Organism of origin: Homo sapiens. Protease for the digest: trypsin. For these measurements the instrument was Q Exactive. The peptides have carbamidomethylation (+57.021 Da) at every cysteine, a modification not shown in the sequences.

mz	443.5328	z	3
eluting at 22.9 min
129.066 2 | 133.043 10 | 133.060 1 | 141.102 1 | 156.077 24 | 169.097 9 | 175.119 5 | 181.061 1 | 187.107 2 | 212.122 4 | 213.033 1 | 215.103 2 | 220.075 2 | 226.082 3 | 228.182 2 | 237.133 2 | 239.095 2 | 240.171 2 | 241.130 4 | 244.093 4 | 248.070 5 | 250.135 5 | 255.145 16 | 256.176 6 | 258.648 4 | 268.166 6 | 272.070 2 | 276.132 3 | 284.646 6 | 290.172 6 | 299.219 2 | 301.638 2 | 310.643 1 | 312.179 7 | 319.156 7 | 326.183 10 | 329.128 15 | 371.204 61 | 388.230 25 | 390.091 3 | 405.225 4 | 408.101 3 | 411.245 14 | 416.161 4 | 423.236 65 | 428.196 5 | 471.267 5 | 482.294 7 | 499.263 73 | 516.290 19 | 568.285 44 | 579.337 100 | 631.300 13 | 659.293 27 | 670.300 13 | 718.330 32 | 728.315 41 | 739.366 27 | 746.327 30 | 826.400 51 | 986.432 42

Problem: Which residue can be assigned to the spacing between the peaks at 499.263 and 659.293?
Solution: The residue mass of cysteine (C) with carbamidomethylation is 160.031, which matches the gap of 160.030.

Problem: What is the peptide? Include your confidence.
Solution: RVDQCSCPAVH
Assignment confidence: almost certain

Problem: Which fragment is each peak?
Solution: 499.263 = b4+, 423.236 = y4+, 371.204 = b3+, 728.315 = b6-H2O+, 718.330 = a6+, 746.327 = b6+, 659.293 = b5+, 156.077 = y1+, 255.145 = y2+, 329.128 = int. CPA, 670.300 = y6+, 631.300 = a5+, 133.043 = immonium C(cam), 326.183 = y3+, 169.097 = int. PA, 256.176 = b2+, 268.166 = int. PAV, 428.196 = int. CPAV, 471.267 = a4+, 250.135 = b4++, 248.070 = int. CS, 416.161 = int. SCPA, 244.093 = int. DQ, 405.225 = y4-H2O+, 241.130 = b4-H2O++, 212.122 = y4++, 390.091 = int. CSC-H2O, 408.101 = int. CSC, 237.133 = y2-H2O+, 220.075 = int. CS-CO, 215.103 = int. VD, 228.182 = a2+, 187.107 = int. VD-CO, 141.102 = int. PA-CO

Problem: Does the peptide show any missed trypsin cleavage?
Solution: No cut occurred after R1, so the count is 1.